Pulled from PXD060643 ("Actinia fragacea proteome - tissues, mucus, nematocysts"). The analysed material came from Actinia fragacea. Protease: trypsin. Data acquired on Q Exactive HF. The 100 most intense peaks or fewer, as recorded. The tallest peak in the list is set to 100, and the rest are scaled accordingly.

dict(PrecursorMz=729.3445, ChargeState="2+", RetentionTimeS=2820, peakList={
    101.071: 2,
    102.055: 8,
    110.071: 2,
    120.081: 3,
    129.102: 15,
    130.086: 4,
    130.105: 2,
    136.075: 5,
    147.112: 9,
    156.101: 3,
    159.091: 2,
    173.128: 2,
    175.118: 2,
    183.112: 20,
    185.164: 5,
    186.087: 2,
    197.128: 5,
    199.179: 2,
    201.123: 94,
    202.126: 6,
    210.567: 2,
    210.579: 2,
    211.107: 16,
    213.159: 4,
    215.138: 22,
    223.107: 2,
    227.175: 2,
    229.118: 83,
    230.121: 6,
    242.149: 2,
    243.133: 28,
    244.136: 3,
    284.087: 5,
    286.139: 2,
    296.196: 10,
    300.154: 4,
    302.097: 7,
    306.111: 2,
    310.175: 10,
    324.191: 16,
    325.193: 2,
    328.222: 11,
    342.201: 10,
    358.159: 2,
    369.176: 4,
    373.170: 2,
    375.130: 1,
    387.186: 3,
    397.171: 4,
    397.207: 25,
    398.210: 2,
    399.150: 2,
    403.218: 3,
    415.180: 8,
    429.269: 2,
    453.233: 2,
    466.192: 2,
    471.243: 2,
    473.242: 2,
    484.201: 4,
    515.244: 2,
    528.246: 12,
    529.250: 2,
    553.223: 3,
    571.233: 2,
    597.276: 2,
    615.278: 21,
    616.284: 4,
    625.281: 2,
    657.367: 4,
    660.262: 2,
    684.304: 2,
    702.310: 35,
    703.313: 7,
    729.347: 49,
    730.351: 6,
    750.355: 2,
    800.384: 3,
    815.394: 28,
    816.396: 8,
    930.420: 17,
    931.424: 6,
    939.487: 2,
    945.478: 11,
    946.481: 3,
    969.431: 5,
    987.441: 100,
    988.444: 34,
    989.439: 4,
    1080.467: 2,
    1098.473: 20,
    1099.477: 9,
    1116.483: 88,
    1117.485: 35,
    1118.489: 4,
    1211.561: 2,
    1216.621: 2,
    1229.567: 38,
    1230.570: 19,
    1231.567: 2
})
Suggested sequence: EVIEGDLSSMSYK
Posterior probability: 0.99
Modifications: none | Formula: C62H100N14O24S | Calculated monoisotopic mass: 1456.6756 Da | Share of listed intensity explained: 87% | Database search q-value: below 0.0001 | Measured neutral mass: 1456.674 Da | Order not shown by the fragments: E1-V2
Peak labels:
m/z 147.112: y1
m/z 310.175: y2
m/z 397.207: y3
m/z 528.246: y4
m/z 615.278: y5
m/z 702.310: y6
m/z 815.394: y7
m/z 930.420: y8
m/z 987.441: y9
m/z 1116.483: y10
m/z 1229.567: y11
m/z 229.118: b2
m/z 342.201: b3
m/z 471.243: b4
m/z 129.102: y1-H2O
m/z 130.086: y1-NH3
m/z 684.304: y6-H2O
m/z 969.431: y9-H2O
m/z 1098.473: y10-H2O
m/z 1211.561: y11-H2O
m/z 211.107: b2-H2O
m/z 324.191: b3-H2O
m/z 453.233: b4-H2O
m/z 625.281: b6-H2O
m/z 102.055: a1
m/z 201.123: a2
m/z 729.347: parent++
m/z 185.164: internal VI-CO
m/z 213.159: internal VI
m/z 215.138: internal IE-CO
m/z 243.133: internal IE
m/z 284.087: internal EGD-H2O
m/z 286.139: internal GDL
m/z 300.154: internal IEG
m/z 302.097: internal EGD
m/z 306.111: internal SSM
m/z 373.170: internal GDLS
m/z 415.180: internal IEGD
m/z 136.075: imm(Y)
m/z 130.105: y1-H2O iso1
m/z 202.126: a2 iso1
m/z 230.121: b2 iso1
m/z 244.136: internal IE iso1
m/z 325.193: b3-H2O iso1
m/z 398.210: y3 iso1
m/z 529.250: y4 iso1
m/z 616.284: y5 iso1
m/z 703.313: y6 iso1
m/z 816.396: y7 iso1
m/z 931.424: y8 iso1
m/z 988.444: y9 iso1
m/z 989.439: y9 iso2
m/z 1099.477: y10-H2O iso1
m/z 1117.485: y10 iso1
m/z 1118.489: y10 iso2
m/z 1230.570: y11 iso1
m/z 1231.567: y11 iso2